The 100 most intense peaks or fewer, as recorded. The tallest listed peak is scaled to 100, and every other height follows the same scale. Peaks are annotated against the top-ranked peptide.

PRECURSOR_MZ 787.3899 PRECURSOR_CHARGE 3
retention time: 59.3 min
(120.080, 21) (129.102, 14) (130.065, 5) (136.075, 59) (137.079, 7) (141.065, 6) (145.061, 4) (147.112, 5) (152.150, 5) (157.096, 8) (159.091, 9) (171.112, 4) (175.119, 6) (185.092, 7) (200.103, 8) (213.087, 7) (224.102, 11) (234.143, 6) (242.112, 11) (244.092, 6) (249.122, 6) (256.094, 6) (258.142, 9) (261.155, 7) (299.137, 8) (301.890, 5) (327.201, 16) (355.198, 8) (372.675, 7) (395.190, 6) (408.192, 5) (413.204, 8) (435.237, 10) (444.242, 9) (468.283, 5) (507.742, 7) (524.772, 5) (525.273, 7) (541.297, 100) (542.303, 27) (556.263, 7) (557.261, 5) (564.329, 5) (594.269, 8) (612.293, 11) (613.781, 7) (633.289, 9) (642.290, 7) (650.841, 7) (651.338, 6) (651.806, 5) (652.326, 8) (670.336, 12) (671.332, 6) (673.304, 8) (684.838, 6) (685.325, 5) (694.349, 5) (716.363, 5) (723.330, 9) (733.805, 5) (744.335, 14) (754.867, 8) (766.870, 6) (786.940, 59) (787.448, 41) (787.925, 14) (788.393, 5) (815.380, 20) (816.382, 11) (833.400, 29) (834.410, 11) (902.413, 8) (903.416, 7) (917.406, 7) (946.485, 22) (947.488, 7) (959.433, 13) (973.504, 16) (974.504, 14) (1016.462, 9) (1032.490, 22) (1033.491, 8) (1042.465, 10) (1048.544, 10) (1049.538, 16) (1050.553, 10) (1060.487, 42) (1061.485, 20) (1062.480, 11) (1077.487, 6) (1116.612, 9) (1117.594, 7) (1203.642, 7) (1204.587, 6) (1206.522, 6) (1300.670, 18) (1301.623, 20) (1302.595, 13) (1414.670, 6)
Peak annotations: y1 +K = 147.112, y4 +PAE = 444.242, y5 +P = 541.297, y6 +E = 670.336, y7 +Y = 833.400, y8 +L = 946.485, y12 = 1300.670, y12++ = 650.841, b6 = 673.304, b7 +A = 744.335, b7++ = 372.675, b8 +A = 815.380, b8++ = 408.192, b9 +S = 902.413, b10 +G = 959.433, b11 +T = 1060.487, b15 = 1414.670, y1-H2O = 129.102, y2-H2O = 258.142, y6-H2O = 652.326, b11-H2O = 1042.465, b13-H2O++ = 613.781, b14-H2O++ = 642.290, a11 = 1032.490, int SG = 145.061, int PS-CO = 157.096, int LG = 171.112, int PS = 185.092, int GAA = 200.103, int PSG-H2O = 224.102, int PSG = 242.112, int PSGI = 355.198, int EPPA = 395.190, int PSGIL = 468.283, imm Y = 136.075, imm Y iso1 = 137.079, y5 iso1 = 542.303, y12++ iso1 = 651.338, b8 iso1 = 816.382, y7 iso1 = 834.410, b9 iso1 = 903.416, y8 iso1 = 947.488, a11 iso1 = 1033.491, b11 iso1 = 1061.485, b11 iso2 = 1062.480
Best match: RELGC(+57.02)GAASGTPSGILYEPPAEK (confidence 0.99)
Mods: carbamidomethylation on C5
Chemical formula: C101H162N28O35S
Bond coverage: 12 of 22
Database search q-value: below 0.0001
Protein match: CD5 antigen-like (CD5L, O43866)
Protein positions: 63-85
Protein's organism: Homo sapiens
Measured neutral mass: 2359.148 Da
Stretches of unproven order: R1-G6, P12-I15, P20-E22

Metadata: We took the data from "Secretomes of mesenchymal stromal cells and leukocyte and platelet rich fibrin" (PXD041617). Material from Homo sapiens was analysed. Conditioned media (48 h supplement-free culture or L-PRF), 3 kDa ultrafiltration, BCA assay, 10 µg protein trypsin digested; 0.5 µg peptides on Ultimate 3000 nano-LC with Orbitrap Exploris 480, label-free quantitation. Recorded for this sample: material: L-PRF conditioned medium; extract: conditioned medium, 3 kDa ultrafiltration. The peptides result from digestion with trypsin. Fragmentation was done with HCD.